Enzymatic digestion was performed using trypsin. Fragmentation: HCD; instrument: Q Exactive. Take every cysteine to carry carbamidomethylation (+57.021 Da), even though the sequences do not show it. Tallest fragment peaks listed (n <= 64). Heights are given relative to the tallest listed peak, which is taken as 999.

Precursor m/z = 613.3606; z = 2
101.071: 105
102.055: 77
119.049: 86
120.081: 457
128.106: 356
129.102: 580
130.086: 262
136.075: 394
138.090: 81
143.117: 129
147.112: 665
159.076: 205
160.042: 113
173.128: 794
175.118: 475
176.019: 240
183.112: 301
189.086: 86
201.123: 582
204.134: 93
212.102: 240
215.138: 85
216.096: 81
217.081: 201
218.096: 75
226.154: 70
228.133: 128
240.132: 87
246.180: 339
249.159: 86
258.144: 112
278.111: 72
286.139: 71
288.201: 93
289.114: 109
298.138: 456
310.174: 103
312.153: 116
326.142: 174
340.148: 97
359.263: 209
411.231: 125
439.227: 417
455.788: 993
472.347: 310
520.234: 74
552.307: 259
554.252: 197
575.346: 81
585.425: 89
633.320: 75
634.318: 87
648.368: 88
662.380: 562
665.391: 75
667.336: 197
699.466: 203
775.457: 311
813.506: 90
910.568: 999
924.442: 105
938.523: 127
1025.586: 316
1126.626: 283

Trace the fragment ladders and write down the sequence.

Neutral precursor mass: 1224.707 Da, from m/z 613.3606 at charge 2+.

For the y series, read from the C-terminus and start from water plus a proton (19.018):
y1 147.112: +128.094 = K
y2 246.180: +99.068 = V
y3 359.263: +113.083 = L/I
y4 472.347: +113.084 = L/I
y5 585.425: +113.078 = L/I
y6 699.466: +114.041 = N
y7 813.506: +114.040 = N
y8 910.568: +97.062 = P
y9 1025.586: +115.018 = D
y10 1126.626: +101.040 = T
Difference between MH+ and the last y ion: 99.09 = V

VTDPNNILIVK matches; calculated mass 1224.708 Da. Caveat: nothing in these steps tells L from I.

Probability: 0.99
Fragment matches:
y8 910.568
y8^2 455.788
a2 173.128
y1 147.112
b2 201.123
y1-H2O 129.102
b3-H2O 298.138
internal PNNI 439.227
y2 246.180
y9 1025.586
y4 472.347
b2-H2O 183.112
y10 1126.626
y1-NH3 130.086
internal PNNIL 552.307
internal PN 212.102
y3 359.263
y6 699.466
internal TD 217.081
internal PNN 326.142
internal NI 228.133
y7 813.506
y5 585.425
internal TD-CO 189.086
internal PNNILI 665.391